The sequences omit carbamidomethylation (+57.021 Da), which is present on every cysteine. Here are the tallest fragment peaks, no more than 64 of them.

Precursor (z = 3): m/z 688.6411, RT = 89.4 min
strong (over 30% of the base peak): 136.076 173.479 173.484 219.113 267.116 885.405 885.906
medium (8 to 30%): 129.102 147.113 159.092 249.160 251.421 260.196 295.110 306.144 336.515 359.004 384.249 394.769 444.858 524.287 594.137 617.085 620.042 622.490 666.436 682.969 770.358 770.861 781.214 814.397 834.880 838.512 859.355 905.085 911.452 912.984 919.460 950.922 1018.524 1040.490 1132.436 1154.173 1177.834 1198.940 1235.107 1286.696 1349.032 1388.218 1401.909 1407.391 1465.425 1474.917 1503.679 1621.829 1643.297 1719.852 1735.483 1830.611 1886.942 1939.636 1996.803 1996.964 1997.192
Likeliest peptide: YMTEFQSHEPEFDYLK
Estimated confidence: secure, 99%
PTMs: none; Formula: C95H130N20O30S; Backbone bonds with an ion: 9 of 15; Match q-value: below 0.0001; Protein: Serine/threonine-protein phosphatase 2A 55 kDa regulatory subunit B (CHLRE_01g055420v5, A8JCR1); Location: 84-99; Organism: Chlamydomonas reinhardtii; Order taken from the database: F5-H8, E11-Y14
Peak annotations: y14(2+) isotope = 885.906 | a2 = 267.116 | y14(2+) = 885.405 | immonium Y = 136.076 | y7 = 911.452 | y15(2+) = 950.922 | y12(2+) isotope = 770.861 | y1-H2O = 129.102 | p-NH3(3+) = 682.969 | y8 = 1040.490 | y6 = 814.397 | y1 = 147.113 | y12(2+) = 770.358 | y2 = 260.196 | y13(2+) = 834.880 | b2 = 295.110

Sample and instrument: The analysed material came from Chlamydomonas reinhardtii. Conditions of this sample: material: soluble secretome of mating gametes; extract: SDS-PAGE gel slice, tryptic digest. Proteins were proteolysed with trypsin. The mass spectrometer used was Orbitrap Fusion, with HCD as the fragmentation method.